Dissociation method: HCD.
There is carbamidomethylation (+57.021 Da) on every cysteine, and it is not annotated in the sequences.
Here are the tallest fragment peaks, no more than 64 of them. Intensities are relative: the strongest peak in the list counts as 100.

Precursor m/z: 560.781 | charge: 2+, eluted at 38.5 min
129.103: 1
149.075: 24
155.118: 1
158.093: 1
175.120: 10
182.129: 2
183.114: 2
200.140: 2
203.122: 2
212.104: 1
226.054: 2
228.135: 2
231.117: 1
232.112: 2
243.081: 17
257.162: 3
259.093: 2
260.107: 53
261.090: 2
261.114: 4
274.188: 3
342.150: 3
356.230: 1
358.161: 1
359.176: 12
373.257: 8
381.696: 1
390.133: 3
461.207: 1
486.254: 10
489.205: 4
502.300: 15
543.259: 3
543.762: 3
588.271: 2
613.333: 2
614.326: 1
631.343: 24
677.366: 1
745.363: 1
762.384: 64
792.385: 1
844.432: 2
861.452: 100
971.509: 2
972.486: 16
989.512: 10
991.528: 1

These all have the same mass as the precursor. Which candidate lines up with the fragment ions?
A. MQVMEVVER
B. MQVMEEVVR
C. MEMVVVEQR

MQVMEEVVR (B). For the b and y ions, the match counts are 9 for A, 11 for B and 3 for C.

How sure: 0.99
Ion assignments: 175.120 = y1, 274.188 = y2, 373.257 = y3, 502.300 = y4, 631.343 = y5, 762.384 = y6, 381.696 = y6^2+, 861.452 = y7, 989.512 = y8, 260.107 = b2, 359.176 = b3, 158.093 = y1-NH3, 257.162 = y2-NH3, 356.230 = y3-NH3, 613.333 = y5-H2O, 745.363 = y6-NH3, 844.432 = y7-NH3, 971.509 = y8-H2O, 972.486 = y8-NH3, 486.254 = y8-H2O^2+, 243.081 = b2-NH3, 342.150 = b3-NH3, 232.112 = a2, 200.140 = internal QV-CO, 203.122 = internal VM-CO, 228.135 = internal QV, 231.117 = internal VM, 259.093 = internal EE, 261.090 = internal ME, 358.161 = internal EEV, 390.133 = internal MEE, 489.205 = internal VMEE